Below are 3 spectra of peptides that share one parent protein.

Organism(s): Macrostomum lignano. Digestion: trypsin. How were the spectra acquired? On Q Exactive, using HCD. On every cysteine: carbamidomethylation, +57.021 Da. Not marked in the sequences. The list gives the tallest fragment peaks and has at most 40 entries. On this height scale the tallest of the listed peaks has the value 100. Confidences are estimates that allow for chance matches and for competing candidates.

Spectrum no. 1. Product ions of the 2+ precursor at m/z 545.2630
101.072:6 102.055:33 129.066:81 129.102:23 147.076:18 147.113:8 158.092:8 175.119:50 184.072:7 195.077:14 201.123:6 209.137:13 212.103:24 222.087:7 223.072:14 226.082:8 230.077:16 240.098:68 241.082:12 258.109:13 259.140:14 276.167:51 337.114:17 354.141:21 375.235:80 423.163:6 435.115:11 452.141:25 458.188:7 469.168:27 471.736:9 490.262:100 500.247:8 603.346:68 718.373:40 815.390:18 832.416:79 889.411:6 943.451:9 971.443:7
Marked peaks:
101.072,imm Q
102.055,a1
158.092,y1-NH3
175.119,y1
201.123,internal-VT
230.077,internal-ND
240.098,b2-H2O
241.082,b2-NH3
258.109,b2
259.140,y2-NH3
276.167,y2
354.141,b3-H2O
375.235,y3
458.188,internal-NDLD
469.168,b4-H2O
471.736,y8-H2O++
490.262,y4
603.346,y5
718.373,y6
815.390,y7-NH3
832.416,y7
943.451,y8-NH3
Ranking:
* EQNDLDVTR [secure]

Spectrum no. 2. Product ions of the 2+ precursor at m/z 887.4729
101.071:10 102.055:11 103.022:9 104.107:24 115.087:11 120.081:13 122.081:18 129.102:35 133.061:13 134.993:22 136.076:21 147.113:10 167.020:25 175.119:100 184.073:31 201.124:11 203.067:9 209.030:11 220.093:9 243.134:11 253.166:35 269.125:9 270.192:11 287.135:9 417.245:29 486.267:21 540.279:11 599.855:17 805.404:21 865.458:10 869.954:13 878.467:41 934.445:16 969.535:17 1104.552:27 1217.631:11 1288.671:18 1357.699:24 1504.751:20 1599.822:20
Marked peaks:
102.055,imm E
175.119,y1
243.134,internal-IE
253.166,b2-NH3
270.192,b2
287.135,y2-NH3
417.245,y3
486.267,b4
540.279,b5-NH3
805.404,y7
878.467,p-H2O++
934.445,y8
969.535,b9
1104.552,y10
1217.631,y11
1288.671,y12
1357.699,b13
1504.751,y14
1599.822,b15
Ranking:
* LRSEALGIESTAELER [secure]

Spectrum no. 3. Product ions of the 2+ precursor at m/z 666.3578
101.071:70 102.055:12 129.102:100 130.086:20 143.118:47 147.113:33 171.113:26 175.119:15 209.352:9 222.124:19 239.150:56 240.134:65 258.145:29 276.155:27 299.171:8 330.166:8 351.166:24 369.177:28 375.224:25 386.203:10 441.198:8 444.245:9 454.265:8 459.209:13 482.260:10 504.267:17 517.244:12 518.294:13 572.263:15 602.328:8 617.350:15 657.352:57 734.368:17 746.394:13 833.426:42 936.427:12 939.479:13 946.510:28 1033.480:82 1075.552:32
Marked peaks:
101.071,a1
102.055,imm E
129.102,y1-H2O
130.086,y1-NH3
147.113,y1
239.150,b2-H2O
240.134,b2-NH3
258.145,y2-H2O
276.155,y2
330.166,internal-ELS
369.177,b3-NH3
375.224,y3
386.203,b3
459.209,internal-ELSE
482.260,b4-NH3
504.267,y4
602.328,y10++
617.350,y5
657.352,p-H2O++
746.394,y6
833.426,y7
939.479,b8-H2O
946.510,y8
1075.552,y9
Ranking:
* QKELSEIEVEK [secure]

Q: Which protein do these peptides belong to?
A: Major vault protein (A0A1I8JD39).

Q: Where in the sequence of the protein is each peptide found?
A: LRSEALGIESTAELER (739-754), EQNDLDVTR (768-776), QKELSEIEVEK (777-787).

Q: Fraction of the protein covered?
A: Sequence coverage is 4% (36 of 861 residues).